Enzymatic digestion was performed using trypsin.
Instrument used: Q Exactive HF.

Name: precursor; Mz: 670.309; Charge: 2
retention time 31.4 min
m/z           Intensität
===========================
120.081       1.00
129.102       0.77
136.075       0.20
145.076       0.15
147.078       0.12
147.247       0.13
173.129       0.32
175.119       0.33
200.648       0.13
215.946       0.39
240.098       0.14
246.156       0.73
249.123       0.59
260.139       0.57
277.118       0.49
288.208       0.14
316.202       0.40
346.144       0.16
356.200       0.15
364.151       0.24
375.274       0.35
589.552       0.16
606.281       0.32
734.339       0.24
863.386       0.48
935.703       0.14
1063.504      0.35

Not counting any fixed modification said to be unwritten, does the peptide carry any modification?
No reportable modification.

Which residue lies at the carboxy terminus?
Arginine [R].

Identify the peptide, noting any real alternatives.
FESIEQSGTDAR
Confidence: high, 99%
Next best: nothing close

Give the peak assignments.
immonium F (120.081) | y1 (175.119) | y2 (246.156) | a2 (249.123) | b2 (277.118) | b3-H2O (346.144) | b3 (364.151) | b5 (606.281) | b6 (734.339) | y8 (863.386) | y10 (1063.504)